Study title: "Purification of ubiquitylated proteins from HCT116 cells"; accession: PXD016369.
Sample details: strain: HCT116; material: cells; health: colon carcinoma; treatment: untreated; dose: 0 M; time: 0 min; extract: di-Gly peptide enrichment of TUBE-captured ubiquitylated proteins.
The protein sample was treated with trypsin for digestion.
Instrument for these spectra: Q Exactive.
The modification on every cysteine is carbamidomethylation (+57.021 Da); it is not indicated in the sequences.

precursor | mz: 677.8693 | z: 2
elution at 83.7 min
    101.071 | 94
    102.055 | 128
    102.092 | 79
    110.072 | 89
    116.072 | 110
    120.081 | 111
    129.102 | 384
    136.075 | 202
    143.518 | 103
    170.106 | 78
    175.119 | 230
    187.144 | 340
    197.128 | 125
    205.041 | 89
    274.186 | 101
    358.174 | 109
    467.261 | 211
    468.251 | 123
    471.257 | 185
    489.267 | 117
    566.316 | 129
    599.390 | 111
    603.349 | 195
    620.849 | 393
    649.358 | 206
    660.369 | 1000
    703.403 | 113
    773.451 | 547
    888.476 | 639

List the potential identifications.
1. (pyro)-QIK(gg)DLGSELVR 99%

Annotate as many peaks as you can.
- y6, 660.369
- y8, 888.476
- y7, 773.451
- y1, 175.119
- b3, 467.261
- y5, 603.349
- internal IK(gg)D, 471.257
- imm. E, 102.055
- a2, 197.128
- internal K(gg)D, 358.174
- y2, 274.186
- imm. Q, 101.071

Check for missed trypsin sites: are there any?
None.